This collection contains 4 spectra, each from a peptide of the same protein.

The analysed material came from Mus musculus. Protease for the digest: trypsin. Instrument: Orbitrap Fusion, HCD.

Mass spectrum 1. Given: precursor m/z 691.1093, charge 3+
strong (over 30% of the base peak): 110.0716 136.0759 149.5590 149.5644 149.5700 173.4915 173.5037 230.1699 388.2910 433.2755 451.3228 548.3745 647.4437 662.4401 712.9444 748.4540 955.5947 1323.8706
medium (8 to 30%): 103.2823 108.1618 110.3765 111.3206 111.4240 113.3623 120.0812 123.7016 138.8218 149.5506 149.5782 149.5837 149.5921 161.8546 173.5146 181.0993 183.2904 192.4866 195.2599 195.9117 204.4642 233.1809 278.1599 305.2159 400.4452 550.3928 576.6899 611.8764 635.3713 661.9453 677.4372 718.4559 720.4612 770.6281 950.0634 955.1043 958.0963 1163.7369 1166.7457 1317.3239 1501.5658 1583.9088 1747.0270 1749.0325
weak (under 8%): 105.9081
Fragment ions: y3 647.4437; y1 451.3228; y6++ 662.4401; b7++ 712.9444; b4 748.4540; b1 433.2755; y6 1323.8706; intact tag 305.2159; PFK(tmtpro) internal 677.4372; b3 635.3713; y2 550.3928; a4 720.4612; immonium F 120.0812
First choice: (tmtpro)-QTTLPFK(tmtpro)PVK(tmtpro) - high, 99%

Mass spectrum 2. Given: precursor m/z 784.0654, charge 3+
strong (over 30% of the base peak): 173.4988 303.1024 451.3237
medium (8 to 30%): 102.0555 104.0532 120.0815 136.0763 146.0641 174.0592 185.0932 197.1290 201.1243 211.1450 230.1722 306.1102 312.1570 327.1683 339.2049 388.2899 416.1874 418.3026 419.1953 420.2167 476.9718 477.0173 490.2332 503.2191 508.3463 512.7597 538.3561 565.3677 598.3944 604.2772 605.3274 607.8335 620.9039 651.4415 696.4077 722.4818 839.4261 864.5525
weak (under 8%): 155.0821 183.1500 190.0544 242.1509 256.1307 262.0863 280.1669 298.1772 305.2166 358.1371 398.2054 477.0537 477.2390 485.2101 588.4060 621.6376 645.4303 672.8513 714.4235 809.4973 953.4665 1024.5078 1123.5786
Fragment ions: y1 451.3237; b2 303.1024; PLQ internal 339.2049; b1 174.0592; y2 565.3677; y3 696.4077; b3 416.1874; immonium E 102.0555; immonium M 104.0532; b4 503.2191; a1 146.0641; LSP internal 298.1772; b4-H2O 485.2101; intact tag 305.2166; LSP-H2O internal 280.1669; y4 809.4973; NEN internal 358.1371
First choice: (ac)-MELSPLQPVNENM(ox)LMNK(tmtpro) - high, 99%

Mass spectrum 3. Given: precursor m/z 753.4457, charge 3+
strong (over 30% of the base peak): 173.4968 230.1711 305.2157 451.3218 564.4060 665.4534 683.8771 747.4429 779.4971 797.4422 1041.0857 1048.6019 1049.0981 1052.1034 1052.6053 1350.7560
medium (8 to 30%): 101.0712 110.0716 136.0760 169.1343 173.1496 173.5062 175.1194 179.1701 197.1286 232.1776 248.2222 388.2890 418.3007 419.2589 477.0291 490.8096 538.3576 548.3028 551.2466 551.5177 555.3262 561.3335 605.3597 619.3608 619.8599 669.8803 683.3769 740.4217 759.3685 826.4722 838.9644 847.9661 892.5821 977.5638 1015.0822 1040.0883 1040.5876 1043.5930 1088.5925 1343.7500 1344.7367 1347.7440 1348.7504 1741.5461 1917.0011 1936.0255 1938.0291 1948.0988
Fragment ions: y1 451.3218; b6++ 683.8771; y2 564.4060; parent-H2O+++ 747.4429; y4 779.4971; intact tag 305.2157; y3 665.4534; b8++ 797.4422; b6-H2O 1348.7504; b9++ 847.9661; y5 892.5821; b9-H2O++ 838.9644; b7++ 740.4217; b4++ 555.3262; b1 419.2589; b5++ M+1 619.8599; b3++ 490.8096; b5++ 619.3608; b2 548.3028; immonium Q 101.0712
First choice: (tmtpro)-NEK(tmtpro)EQELNTLK(tmtpro) - high, 99%

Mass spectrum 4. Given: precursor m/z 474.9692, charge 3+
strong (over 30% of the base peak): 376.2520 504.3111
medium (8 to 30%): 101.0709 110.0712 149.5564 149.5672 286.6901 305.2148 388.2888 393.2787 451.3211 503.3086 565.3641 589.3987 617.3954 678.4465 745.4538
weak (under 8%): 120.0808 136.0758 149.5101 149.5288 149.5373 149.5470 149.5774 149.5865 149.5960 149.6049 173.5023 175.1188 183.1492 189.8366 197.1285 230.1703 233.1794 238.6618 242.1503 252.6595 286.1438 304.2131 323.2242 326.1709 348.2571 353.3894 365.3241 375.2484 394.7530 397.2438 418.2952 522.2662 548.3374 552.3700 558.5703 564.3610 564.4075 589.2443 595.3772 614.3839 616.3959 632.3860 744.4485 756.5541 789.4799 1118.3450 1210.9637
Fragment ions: b2 504.3111; b1 376.2520; y2 565.3641; y1 451.3211; b3 617.3954; intact tag 305.2148; y3 678.4465; immonium Q 101.0709; b4 745.4538; a3 589.3987; a1 348.2571; QI internal 242.1503; y4-NH3 789.4799; y2-NH3 548.3374
First choice: (tmtpro)-AQIQLNK(tmtpro) - high, 98%

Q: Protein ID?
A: DNA topoisomerase 2-alpha (Top2a, Q01320).